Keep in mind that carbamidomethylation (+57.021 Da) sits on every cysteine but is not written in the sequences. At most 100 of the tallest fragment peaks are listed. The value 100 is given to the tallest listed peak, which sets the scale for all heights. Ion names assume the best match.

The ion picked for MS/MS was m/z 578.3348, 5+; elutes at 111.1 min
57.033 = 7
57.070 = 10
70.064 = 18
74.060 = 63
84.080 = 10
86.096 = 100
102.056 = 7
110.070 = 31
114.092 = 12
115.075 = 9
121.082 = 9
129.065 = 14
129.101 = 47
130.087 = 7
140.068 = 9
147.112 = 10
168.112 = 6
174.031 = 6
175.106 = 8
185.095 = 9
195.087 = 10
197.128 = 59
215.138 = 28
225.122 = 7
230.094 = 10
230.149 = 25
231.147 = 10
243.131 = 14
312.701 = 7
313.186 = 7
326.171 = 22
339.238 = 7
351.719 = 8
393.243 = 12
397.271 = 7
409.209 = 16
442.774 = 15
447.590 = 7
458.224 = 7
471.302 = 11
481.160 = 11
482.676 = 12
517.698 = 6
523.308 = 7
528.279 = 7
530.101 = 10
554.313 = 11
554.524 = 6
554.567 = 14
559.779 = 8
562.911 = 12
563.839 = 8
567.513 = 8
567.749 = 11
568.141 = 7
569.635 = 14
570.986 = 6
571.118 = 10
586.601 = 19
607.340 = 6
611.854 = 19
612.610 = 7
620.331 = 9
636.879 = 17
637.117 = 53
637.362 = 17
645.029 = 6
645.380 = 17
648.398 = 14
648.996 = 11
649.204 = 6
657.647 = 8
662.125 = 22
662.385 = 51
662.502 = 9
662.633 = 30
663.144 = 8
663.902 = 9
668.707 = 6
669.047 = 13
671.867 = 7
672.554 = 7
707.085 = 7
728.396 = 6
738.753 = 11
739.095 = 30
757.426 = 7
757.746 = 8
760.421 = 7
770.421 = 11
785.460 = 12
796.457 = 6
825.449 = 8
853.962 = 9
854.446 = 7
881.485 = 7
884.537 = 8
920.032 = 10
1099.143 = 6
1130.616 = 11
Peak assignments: 147.112 y1, 74.060 y1++, 648.398 y5, 785.460 y6, 393.243 y6++, 884.537 y7, 442.774 y7++, 563.839 y9++, 671.867 y11++, 728.396 y12++, 825.449 y14++, 853.962 y15++, 569.635 y15+++, 607.340 y16+++, 645.029 y17+++, 738.753 y20+++, 243.131 b2, 881.485 b17++, 668.707 b19+++, 129.101 y1-H2O, 130.087 y1-NH3, 1099.143 y20-NH3++, 225.122 b2-H2O, 326.171 b3-H2O, 102.056 a1, 215.138 a2, 339.238 internal-KPL, 70.064 P immonium, 84.080 K-NH3 immonium, 86.096 L/I immonium, 110.070 H immonium, 669.047 b19+++ M+1
Putative peptide: EITTTKPLALLGHGITDIEVHFLQIK
Confidence in the match: 0.90
Mods: none
Theoretical neutral mass: 2886.6219 Da
Precursor mass error: +5.4 ppm
Explained intensity: 39%
Bond coverage: 13 of 25
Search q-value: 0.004
Protein match: Chalcone-flavonone isomerase family protein (CHI3, A0A0M4KLL4)
Location: 16-41
Order not fixed by the main ion series: E1-I2, T3-K6, P7-A9, H13-G14, T16-D17, I18-E19, F22-I25

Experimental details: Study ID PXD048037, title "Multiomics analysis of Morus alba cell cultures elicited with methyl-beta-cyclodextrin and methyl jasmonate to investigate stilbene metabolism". This one is from Morus alba. Sample conditions: material: suspension culture cells; extract: total protein, phenol extraction, tryptic digest. Digestion protease: trypsin. The measurements used 6550 iFunnel Q-TOF LC/MS as the mass spectrometer and CID for fragmentation.